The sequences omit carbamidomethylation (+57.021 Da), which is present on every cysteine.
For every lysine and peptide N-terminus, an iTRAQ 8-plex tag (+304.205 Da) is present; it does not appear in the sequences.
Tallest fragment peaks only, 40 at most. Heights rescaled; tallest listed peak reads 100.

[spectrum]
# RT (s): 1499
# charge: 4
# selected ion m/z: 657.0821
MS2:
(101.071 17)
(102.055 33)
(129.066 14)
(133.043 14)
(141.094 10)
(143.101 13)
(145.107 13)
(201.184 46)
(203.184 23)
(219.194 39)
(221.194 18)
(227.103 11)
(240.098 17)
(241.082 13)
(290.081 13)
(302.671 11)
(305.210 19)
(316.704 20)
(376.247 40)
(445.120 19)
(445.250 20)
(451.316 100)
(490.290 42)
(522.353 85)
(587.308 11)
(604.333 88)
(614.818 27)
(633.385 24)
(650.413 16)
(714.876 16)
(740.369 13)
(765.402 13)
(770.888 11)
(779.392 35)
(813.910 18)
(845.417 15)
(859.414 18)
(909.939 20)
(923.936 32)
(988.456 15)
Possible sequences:
- ANNPEQNRLSECEEQAK	99%
Modifications: only the fixed ones
Precursor mass error: -3.1 ppm
Explained intensity: 65%
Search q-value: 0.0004
Source protein: Staphylococcal nuclease domain-containing protein 1 (Snd1, Q66X93)
Residues: 140-156
Residues the ladder does not order: P4-R8, L9-S10
Assignments: {"imm. Q": 101.071, "imm. E": 102.055, "imm. C(cam)": 133.043, "int PE": 227.103, "int EC": 290.081, "cleaved tag": 305.210, "b1": 376.247, "y1": 451.316, "b2": 490.290, "y2": 522.353, "b3-NH3": 587.308, "b3": 604.333, "b8 2+": 614.818, "y3-NH3": 633.385, "y3": 650.413, "b10 2+": 714.876, "b11-NH3 2+": 770.888, "b11 2+": 779.392, "b12 2+": 859.414, "b13 2+": 923.936, "b14 2+": 988.456}

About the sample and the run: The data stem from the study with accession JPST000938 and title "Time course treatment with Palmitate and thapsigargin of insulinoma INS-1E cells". Material from Rattus rattus was analysed. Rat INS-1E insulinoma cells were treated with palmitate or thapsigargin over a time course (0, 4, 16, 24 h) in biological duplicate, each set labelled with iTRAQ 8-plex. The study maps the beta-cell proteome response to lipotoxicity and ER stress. Sample conditions: material: INS-1E insulinoma cells; strain: INS-1E. Digested with trypsin. Recorded with HCD fragmentation (instrument: LTQ Orbitrap Velos).